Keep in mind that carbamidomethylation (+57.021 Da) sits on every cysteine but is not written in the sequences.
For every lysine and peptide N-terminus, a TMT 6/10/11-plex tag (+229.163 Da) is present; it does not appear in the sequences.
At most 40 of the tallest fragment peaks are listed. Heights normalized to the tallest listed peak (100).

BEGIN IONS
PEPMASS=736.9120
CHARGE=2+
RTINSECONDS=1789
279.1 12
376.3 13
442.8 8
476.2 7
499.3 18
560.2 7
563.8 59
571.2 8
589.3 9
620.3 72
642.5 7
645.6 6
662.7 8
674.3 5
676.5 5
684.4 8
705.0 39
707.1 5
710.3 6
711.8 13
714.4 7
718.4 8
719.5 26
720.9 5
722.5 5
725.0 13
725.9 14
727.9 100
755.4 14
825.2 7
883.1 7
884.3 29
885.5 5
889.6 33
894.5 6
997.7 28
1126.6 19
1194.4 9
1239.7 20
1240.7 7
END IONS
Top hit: NVQALEIELQS (confidence 99%)
Molecular formula: C61[13C]4H110N15[15N]O22; Precursor mass error: +0.6 ppm; Matched intensity: 37%; Species: Homo sapiens; Neutral mass: 1471.809 Da; Cleavage: one end was not made by the enzyme
Peak labels: 476.2 -> y4 | 589.3 -> y5 | 718.4 -> y6 | 642.5 -> b4 | 755.4 -> b5 | 884.3 -> b6 | 997.7 -> b7 | 1126.6 -> b8 | 1239.7 -> b9 | 727.9 -> p-H2O++ | 1240.7 -> b9 13C

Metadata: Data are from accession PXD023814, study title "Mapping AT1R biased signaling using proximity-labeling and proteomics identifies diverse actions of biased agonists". The biological source of the sample is Homo sapiens. Experimental condition: material: cells (streptavidin-enriched proximity-labeled proteins); genotype: doxycycline-inducible AT1R-APEX overexpression; extract: biotin-streptavidin enrichment; method: TMT multiplexed labeling, Orbitrap. The digesting enzyme was trypsin. Acquired with CID fragmentation. The fragment scans are low resolution (about ±0.5 m/z).